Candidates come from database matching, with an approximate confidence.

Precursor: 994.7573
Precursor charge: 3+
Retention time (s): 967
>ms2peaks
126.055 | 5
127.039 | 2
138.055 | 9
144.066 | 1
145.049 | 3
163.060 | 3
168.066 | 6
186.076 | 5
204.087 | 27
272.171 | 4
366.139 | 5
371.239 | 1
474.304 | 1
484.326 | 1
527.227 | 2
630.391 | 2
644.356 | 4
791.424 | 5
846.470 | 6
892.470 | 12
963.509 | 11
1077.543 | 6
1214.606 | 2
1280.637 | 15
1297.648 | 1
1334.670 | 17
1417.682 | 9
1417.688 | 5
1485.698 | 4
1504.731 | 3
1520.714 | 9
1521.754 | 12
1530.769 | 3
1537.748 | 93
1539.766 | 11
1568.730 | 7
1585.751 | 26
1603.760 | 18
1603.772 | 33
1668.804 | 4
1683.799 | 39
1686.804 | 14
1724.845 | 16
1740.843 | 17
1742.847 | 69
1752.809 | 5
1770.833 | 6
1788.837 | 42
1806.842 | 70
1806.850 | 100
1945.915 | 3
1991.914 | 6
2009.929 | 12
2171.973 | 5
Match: EM[Oxidation]LHN[Glycan:HexNAc2Hex6]ATFC[Carbamidomethyl]LVPR
Confidence in the match: very likely, 90%
Not ruled out: none found
Calculated mass: 2981.2404 Da
Precursor error: +3.3 ppm
Intensity explained: 32%
Species: Homo sapiens
Peaks accounted for: 138.055 = ox HexNAc fragment | 144.066 = ox HexNAc fragment | 168.066 = ox HexNAc-2H2O | 186.076 = ox HexNAc-H2O | 204.087 = ox HexNAc | 272.171 = y2 | 366.139 = ox HexHexNAc | 371.239 = y3 | 484.326 = y4 | 527.227 = b4 | 644.356 = y5 | 791.424 = y6 | 892.470 = y7 | 963.509 = y8 | 1077.543 = y9 | 1214.606 = y10 | 1603.772 = Y0 | 1806.850 = Y1 | 2009.929 = Y2 | 2171.973 = Y3

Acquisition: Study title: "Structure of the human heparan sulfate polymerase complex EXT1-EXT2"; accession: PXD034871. The sample is from Homo sapiens. Purified EXT1-EXT2 complex separated by SDS-PAGE, in-gel trypsin digestion; nanoLC (Reprosil C18, 50 min gradient) coupled to Q Exactive Plus, data-dependent top-10 HCD, positive mode. Conditions of this sample: strain: FreeStyle 293-F; material: purified recombinant protein complex (EXT1-EXT2); genotype: co-expression of N-terminally truncated EXT1 and EXT2 (His-tagged, secreted); extract: in-gel trypsin digest. enzyme=trypsin.